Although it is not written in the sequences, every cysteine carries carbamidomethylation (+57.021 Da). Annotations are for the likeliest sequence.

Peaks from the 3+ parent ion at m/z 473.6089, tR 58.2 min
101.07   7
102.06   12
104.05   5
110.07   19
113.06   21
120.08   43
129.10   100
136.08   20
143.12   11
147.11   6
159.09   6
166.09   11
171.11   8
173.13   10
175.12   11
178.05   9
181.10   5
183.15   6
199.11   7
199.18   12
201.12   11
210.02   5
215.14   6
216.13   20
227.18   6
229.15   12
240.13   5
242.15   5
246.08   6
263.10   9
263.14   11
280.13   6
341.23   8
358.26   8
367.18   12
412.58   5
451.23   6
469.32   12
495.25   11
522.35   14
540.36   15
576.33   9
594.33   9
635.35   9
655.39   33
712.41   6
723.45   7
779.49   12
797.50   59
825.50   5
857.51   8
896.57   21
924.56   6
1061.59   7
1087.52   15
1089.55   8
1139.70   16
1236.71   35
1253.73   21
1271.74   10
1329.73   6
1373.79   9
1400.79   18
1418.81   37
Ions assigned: 166.09 -> y1+, 280.13 -> y2+, 495.25 -> y4+, 594.33 -> y5+, 341.23 -> b3+, 469.32 -> b4+, 540.36 -> b5+, 655.39 -> b6+, 712.41 -> b7+, 825.50 -> b8+, 924.56 -> b9+, 1139.70 -> b11+, 1253.73 -> b12+, 263.10 -> y2-NH3+, 522.35 -> b5-H2O+, 1236.71 -> b12-NH3+, 797.50 -> a8+, 896.57 -> a9+, 1418.81 -> p+, 120.08 -> Imm-F
Peptide: RLAKADGIVSKNF (confident)
Mods: none | Calculated mass: 1417.8041 Da | Precursor error: +0.5 ppm | Order taken from the database: R1-A3, S10-K11

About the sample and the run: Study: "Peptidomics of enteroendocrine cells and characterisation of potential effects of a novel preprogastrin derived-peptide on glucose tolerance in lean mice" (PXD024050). The sample was taken from Mus musculus. No protease step here; the peptides were measured undigested. The experiment used Q Exactive as its mass spectrometer.